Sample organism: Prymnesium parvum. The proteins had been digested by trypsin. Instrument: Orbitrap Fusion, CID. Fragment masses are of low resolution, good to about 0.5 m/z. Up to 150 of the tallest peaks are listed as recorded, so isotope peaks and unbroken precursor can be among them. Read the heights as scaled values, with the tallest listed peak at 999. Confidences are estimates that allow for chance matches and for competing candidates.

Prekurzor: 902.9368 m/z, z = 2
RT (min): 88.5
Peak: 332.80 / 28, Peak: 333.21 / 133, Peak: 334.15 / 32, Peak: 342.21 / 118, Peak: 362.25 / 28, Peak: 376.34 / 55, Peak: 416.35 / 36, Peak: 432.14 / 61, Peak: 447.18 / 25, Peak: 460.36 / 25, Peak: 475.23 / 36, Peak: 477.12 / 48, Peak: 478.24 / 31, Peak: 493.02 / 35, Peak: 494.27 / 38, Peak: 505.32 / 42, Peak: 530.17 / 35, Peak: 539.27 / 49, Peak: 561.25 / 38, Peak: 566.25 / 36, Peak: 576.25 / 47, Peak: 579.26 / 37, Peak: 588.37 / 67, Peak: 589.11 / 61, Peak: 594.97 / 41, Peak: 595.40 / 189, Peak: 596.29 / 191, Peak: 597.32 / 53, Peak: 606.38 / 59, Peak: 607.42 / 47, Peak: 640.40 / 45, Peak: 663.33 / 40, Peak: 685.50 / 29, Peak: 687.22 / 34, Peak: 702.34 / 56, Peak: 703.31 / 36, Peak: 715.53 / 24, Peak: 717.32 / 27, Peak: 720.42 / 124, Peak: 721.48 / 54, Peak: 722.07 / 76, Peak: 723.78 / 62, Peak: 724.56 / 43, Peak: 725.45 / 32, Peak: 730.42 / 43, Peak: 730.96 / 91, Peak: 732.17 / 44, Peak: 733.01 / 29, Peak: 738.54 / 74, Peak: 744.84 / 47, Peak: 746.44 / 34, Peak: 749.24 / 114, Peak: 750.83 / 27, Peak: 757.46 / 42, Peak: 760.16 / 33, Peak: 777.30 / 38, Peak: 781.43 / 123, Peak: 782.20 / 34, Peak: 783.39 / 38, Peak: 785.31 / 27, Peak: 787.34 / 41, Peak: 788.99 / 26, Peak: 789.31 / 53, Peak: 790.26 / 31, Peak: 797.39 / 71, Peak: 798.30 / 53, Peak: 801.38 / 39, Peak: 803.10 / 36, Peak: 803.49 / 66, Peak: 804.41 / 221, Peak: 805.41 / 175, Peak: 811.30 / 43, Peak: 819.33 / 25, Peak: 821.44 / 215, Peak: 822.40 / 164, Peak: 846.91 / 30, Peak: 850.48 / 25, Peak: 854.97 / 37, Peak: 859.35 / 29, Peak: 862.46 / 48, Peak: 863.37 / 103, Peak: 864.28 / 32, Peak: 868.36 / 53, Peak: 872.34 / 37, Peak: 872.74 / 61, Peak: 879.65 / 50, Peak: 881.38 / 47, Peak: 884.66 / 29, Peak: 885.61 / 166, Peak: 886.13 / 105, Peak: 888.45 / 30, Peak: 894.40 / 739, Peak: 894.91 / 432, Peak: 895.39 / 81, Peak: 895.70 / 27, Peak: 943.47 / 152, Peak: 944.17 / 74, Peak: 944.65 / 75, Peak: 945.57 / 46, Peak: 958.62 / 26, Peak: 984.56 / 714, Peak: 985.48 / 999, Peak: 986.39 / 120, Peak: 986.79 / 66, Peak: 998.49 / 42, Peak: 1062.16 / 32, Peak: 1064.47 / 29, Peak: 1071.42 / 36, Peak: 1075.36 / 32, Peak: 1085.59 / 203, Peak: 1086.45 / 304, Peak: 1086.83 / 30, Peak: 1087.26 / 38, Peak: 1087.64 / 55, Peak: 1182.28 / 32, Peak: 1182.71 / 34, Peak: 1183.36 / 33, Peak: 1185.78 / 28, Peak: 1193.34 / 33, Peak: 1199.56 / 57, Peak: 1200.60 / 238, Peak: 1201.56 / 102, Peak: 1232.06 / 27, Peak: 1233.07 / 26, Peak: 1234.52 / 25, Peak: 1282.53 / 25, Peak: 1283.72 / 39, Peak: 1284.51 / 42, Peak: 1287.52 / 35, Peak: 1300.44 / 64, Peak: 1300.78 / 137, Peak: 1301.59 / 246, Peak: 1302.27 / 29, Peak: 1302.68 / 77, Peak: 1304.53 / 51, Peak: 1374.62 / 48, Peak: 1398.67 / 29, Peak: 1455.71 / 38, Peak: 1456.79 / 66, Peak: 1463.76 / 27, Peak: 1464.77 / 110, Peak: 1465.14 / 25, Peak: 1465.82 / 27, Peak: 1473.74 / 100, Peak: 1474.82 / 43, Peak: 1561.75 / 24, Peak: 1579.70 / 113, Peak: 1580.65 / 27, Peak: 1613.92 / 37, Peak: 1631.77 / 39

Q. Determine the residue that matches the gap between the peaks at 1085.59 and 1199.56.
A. Measured gap 113.97 versus residue mass 114.04: a match to asparagine (N).

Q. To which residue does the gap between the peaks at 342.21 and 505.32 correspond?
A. gap=163.11; residue=tyrosine (Y); residue mass=163.06

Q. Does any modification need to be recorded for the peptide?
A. No, nothing to report.

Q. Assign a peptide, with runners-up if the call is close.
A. ILDYTNTPYEYVSAR (0.99)

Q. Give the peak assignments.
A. 333.21 y(3), 595.40 y(5), 984.56 y(8), 1085.59 y(9), 1199.56 y(10), 1300.78 y(11), 1463.76 y(12), 342.21 b(3), 505.32 b(4), 606.38 b(5), 720.42 b(6), 821.44 b(7), 1561.75 y(13)-NH3, 588.37 b(5)-H2O, 702.34 b(6)-H2O, 803.49 b(7)-H2O, 804.41 b(7)-NH3, 1455.71 b(12)-NH3, 894.40 precursor-H2O²⁺, 894.91 precursor-NH3²⁺, 721.48 b(6) M+1

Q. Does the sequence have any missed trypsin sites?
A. The peptide contains none.

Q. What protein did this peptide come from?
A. GST N-terminal domain-containing protein (AB1Y20_001968, A0AB34J7R3), residues 20 to 34.

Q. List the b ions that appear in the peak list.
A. b3, b4, b5, b6 and b7.